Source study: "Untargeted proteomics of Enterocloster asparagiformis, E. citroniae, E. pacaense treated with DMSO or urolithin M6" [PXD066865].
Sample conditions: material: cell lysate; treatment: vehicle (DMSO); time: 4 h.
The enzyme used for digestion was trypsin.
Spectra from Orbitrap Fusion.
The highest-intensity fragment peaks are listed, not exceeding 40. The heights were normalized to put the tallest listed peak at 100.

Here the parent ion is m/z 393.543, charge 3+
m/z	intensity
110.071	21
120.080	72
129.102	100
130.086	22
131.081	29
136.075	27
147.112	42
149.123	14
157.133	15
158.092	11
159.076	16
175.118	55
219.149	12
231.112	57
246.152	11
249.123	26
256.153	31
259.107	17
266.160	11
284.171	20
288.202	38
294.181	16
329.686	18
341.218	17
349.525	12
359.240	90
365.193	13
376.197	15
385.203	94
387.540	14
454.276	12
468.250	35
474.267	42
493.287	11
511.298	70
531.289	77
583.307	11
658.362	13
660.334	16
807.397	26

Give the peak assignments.
175.12 is y1+, 288.20 is y2+, 359.24 is y3+, 474.27 is y4+, 531.29 is y5+, 660.33 is y6+, 807.40 is y7+, 468.25 is y8++, 158.09 is y1-NH3+, 387.54 is prec-H2O+++, 120.08 is imm(F)

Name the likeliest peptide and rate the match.
DKKFEGDALR [very high, 98%]

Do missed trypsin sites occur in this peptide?
Cleavage was missed after K2 and K3, for a total of 2.

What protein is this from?
Ferredoxin hydrogenase (ABID13_003988, A0ABV2G231, Enterocloster citroniae), residues 390 to 399; number of other genes with the same peptide: 2.

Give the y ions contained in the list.
y1, y2, y3, y4, y5, y6, y7 and y8.